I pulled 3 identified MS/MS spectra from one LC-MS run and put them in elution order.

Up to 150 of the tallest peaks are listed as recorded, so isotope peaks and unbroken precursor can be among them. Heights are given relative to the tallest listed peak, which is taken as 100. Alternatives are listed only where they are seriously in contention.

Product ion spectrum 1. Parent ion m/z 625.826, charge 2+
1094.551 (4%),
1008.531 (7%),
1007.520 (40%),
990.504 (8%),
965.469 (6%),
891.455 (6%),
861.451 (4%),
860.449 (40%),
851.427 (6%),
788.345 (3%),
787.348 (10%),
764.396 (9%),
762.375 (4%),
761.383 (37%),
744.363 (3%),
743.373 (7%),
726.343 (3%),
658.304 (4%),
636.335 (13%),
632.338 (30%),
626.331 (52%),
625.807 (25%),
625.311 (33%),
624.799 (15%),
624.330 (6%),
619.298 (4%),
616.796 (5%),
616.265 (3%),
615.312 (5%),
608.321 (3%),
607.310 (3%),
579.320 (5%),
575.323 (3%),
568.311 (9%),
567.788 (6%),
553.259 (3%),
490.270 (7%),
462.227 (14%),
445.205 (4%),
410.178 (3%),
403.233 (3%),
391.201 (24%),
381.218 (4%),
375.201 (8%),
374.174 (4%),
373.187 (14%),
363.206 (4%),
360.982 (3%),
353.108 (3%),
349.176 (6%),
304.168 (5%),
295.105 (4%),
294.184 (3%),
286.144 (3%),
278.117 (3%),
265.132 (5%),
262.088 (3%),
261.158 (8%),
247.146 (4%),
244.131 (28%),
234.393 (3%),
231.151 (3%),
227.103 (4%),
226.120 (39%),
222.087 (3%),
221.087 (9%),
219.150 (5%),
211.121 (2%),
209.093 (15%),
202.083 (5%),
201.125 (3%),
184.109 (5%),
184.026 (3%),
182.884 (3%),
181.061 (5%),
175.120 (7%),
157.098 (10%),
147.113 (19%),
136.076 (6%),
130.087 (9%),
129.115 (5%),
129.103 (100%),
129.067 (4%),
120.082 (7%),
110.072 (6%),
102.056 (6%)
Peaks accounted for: 102.056 immonium E, 120.082 immonium F, 129.103 y1-H2O, 130.087 y1-NH3, 147.113 y1, 201.125 int. LS, 202.083 int. SN, 219.150 int. FV-CO, 226.120 b2-H2O, 227.103 b2-NH3, 244.131 b2, 247.146 int. FV, 261.158 y2, 286.144 int. VEG, 363.206 a3, 373.187 b3-H2O, 374.174 b3-NH3, 375.201 y3, 391.201 b3, 445.205 y4-NH3, 462.227 y4, 490.270 b4, 568.311 y10 2+, 575.323 y5, 615.312 y6-NH3, 632.338 y6, 743.373 y7-H2O, 744.363 y7-NH3, 761.383 y7, 860.449 y8, 861.451 y8 isotope, 990.504 b9, 1007.520 y9, 1008.531 y9 isotope
Peptide matches:
  DKFVEGLSNNK | 99%

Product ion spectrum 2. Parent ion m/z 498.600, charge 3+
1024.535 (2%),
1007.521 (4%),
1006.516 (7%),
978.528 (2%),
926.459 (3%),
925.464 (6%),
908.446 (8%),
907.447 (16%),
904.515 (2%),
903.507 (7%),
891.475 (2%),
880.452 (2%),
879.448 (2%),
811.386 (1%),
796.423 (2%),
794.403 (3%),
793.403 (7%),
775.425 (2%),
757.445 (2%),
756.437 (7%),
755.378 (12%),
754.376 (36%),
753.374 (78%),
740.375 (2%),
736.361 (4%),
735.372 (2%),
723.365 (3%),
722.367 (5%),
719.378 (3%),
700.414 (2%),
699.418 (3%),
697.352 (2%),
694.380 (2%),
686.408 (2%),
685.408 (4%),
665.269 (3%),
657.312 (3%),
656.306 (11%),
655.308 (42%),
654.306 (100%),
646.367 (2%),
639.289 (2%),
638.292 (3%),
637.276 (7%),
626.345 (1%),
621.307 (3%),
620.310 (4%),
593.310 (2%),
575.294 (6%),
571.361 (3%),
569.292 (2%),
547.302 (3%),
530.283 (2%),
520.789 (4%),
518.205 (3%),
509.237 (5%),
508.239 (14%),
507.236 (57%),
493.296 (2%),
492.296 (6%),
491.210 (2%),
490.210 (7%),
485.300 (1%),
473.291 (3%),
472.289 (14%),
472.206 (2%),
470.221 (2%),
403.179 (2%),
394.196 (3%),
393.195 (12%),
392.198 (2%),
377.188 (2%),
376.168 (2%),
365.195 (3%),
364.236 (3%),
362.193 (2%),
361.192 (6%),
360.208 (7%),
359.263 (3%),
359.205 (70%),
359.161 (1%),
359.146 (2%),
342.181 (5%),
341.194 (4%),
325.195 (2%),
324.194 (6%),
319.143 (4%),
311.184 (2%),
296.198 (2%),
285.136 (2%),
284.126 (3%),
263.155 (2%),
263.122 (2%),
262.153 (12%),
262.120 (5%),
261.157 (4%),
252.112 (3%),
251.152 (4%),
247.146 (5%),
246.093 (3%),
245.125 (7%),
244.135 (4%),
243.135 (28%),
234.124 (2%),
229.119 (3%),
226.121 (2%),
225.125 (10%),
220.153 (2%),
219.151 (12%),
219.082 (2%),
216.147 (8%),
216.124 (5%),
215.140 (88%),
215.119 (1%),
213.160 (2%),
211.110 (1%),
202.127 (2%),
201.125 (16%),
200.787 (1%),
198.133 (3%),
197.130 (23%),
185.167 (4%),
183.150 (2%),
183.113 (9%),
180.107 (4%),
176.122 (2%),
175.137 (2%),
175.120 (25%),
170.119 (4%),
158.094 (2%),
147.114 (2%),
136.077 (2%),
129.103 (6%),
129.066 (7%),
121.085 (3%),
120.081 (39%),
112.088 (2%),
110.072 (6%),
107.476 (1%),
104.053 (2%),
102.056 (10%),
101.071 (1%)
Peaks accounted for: 101.071 immonium Q, 102.056 immonium E, 104.053 immonium M, 110.072 immonium H, 129.103 y1-H2O, 147.114 y1, 251.152 b2, 261.157 y2, 364.236 b3, 392.198 y3, 492.296 b4, 493.296 b4 isotope, 620.310 y5, 646.367 b6, 719.378 y6
Peptide matches:
  LHLQPGEVLDMNK | 90%
Apparently also in the isolation window: EVLNHFANVIPSR (3+), giving 175.120 y1, 229.119 b2, 262.153 y2, 359.205 y3, 472.289 y4, 571.361 y5, 593.310 b5, 685.408 y6, 740.375 b6, 756.437 y7, 903.507 y8

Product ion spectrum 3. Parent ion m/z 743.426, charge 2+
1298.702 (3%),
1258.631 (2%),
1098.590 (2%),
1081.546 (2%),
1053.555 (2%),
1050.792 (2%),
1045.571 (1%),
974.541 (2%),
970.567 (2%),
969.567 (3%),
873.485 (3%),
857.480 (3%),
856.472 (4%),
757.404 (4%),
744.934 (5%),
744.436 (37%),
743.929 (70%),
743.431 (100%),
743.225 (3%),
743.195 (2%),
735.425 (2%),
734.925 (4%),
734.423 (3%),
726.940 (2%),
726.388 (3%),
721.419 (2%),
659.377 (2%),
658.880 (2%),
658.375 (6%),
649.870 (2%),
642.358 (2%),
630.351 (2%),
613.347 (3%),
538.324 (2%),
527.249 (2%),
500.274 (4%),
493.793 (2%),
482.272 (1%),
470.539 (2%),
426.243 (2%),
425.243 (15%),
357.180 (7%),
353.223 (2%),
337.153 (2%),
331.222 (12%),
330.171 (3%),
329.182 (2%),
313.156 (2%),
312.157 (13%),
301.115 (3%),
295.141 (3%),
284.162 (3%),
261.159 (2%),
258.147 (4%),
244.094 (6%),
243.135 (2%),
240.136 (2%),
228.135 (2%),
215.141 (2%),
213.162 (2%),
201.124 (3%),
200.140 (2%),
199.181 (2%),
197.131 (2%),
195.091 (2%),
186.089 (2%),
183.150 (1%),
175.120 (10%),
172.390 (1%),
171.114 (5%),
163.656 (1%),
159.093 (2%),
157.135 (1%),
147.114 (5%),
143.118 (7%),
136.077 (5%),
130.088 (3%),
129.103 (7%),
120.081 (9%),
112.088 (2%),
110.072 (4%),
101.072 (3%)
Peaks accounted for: 112.088 immonium R-NH3, 143.118 a2, 171.114 b2, 175.120 y1, 240.136 b3-H2O, 258.147 b3, 312.157 int. SLE-H2O, 329.182 int. NIT, 330.171 int. SLE, 331.222 y2, 353.223 b4-H2O, 493.793 y8 2+, 500.274 b5, 658.375 y11 2+, 658.880 y11 2+ isotope, 659.377 y11 2+ 2nd isotope, 734.423 prec-H2O 2+, 734.925 prec-H2O 2+ isotope, 735.425 prec-H2O 2+ 2nd isotope, 743.431 prec 2+, 743.929 prec 2+ isotope, 744.436 prec 2+ 2nd isotope, 744.934 prec 2+ 3rd isotope, 757.404 y6-NH3, 856.472 y7-NH3, 857.480 y7-NH3 isotope, 1098.590 y9-NH3, 1298.702 y11-NH3
Peptide matches:
  AVSLEIVNITDRR | 99%

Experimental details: The sample is from Saccharomyces cerevisiae. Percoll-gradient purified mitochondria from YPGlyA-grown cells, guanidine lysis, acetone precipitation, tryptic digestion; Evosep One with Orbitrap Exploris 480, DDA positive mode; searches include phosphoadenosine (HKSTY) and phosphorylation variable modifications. Experimental condition: material: mitochondria; genotype: fmp40 deletion; method: Orbitrap Exploris 480, DDA positive mode. Enzymatic digestion was performed using trypsin. Fragmentation = HCD.